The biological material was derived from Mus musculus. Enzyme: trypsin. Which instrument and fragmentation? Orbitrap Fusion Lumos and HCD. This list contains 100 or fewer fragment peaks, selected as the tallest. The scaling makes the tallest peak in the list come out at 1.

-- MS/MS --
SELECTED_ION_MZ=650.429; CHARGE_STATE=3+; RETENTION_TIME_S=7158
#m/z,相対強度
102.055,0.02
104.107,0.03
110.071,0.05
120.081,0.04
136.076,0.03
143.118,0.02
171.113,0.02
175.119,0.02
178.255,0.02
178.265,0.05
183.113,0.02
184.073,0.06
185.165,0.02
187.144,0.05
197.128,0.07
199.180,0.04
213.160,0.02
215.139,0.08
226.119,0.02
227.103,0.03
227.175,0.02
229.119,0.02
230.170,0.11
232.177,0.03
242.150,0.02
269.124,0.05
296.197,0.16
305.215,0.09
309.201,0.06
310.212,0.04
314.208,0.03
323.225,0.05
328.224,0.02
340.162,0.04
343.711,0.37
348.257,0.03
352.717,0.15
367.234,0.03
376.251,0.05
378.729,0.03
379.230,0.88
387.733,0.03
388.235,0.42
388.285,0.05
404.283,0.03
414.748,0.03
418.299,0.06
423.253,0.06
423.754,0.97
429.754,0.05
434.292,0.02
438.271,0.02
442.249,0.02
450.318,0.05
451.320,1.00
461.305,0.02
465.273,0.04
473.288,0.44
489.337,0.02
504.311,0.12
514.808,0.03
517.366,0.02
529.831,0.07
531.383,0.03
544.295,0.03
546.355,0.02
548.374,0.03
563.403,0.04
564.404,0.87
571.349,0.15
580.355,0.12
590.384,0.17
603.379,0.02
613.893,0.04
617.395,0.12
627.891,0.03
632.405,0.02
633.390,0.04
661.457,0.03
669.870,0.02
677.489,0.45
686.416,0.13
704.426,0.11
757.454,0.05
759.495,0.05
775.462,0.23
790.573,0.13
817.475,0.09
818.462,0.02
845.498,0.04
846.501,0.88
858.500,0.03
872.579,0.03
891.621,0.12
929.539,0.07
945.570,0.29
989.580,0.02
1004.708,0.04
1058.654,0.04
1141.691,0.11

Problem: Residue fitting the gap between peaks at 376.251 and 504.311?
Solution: Spacing 128.060 -> glutamine (Q), residue mass 128.059.

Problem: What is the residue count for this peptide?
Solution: The peptide has 13 residues.

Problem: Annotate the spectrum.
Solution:
y1	451.320
b6	846.501
y2	564.404
y3	677.489
b7	945.570
b5	775.462
int. VLT-H2O	296.197
b4-H2O	686.416
y4	790.573
b3	617.395
b2	504.311
y5	891.621
b9-H2O	1141.691
b4	704.426
intact tag	305.215
int. LT	215.139
int. LT-H2O	197.128
b5-H2O	757.454
int. LT-CO	187.144
b1	376.251
int. LTL-H2O	310.212
y6	1004.708
int. LL-CO	199.180
b8	1058.654
a1	348.257
int. VLT	314.208
int. AV	171.113
int. QL	242.150
int. LL	227.175
int. VL-CO	185.165
int. AV-CO	143.118
int. LTL	328.224
y1-NH3	434.292
int. VL	213.160

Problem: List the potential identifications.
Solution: [TMTpro]-AQLSAAVLTLLIK[TMTpro] (prob. 99%)